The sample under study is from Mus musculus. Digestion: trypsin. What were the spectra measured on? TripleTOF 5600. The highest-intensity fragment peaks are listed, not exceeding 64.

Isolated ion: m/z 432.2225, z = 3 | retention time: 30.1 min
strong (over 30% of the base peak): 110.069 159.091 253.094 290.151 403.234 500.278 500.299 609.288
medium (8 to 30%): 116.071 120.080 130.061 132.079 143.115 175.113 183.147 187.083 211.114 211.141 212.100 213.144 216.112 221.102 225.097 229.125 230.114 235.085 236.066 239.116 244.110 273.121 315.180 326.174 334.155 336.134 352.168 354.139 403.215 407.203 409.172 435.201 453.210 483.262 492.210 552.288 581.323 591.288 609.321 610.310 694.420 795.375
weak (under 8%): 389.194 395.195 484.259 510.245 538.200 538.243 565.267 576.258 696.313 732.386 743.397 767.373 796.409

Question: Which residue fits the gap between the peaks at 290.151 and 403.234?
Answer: Measured gap 113.083 versus residue mass 113.084: a match to leucine or isoleucine (L/I).

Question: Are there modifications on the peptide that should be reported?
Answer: No, nothing to report.

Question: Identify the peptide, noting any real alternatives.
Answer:
1. VDHTVGWPLDR | 0.99

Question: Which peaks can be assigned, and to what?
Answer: 290.151: y2, 403.234: y3, 500.278: y4, 743.397: y6, 352.168: b3, 453.210: b4, 552.288: b5, 609.288: b6, 795.375: b7, 273.121: y2-17, 483.262: y4-17, 334.155: b3-18, 435.201: b4-18, 591.288: b6-18, 389.194: b7-18^2+, 239.116: int(HT), 244.110: int(GW), 253.094: int(DH), 326.174: int(PLD), 110.069: imm(H), 159.091: imm(W)

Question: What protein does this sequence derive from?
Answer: Electron transfer flavoprotein-ubiquinone oxidoreductase, mitochondrial (Etfdh, Q921G7), residues 290 to 300.